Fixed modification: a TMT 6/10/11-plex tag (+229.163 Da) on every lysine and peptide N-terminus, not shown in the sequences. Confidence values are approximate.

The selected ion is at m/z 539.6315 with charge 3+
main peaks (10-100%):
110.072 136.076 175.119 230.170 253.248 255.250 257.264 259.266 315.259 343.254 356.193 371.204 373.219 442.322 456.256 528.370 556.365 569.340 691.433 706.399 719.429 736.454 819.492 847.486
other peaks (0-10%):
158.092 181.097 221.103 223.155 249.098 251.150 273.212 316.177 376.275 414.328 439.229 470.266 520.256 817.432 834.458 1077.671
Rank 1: LVNYQHLM[+15.9949]PTR [confident, 99%]
Chemical formula: C69[13C]4H118N19[15N]O19S | Precursor error: +1.2 ppm | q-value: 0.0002 | Neutral mass: 1615.873 Da | Order not shown by the fragments: H6-L7, P9-T10
Identified fragments:
110.072: Imm-H
136.076: Imm-Y
158.092: y1-17
175.119: y1
223.155: internal-HL-28
230.170: cleaved tag
251.150: internal-HL
315.259: a1
343.254: b1
356.193: y3-17
373.219: y3
414.328: a2
442.322: b2
456.256: y4-64
520.256: y4
528.370: a3
556.365: b3
569.340: y5-64
691.433: a4
706.399: y6-64
719.429: b4
819.492: a5
834.458: y7-64
847.486: b5

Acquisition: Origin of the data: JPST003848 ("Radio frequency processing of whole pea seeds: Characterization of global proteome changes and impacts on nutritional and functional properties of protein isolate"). The sample was taken from Lathyrus oleraceus subsp. oleraceus. Sample details: material: seed protein isolate. Protease for the digest: trypsin. What were the spectra measured on? Q Exactive.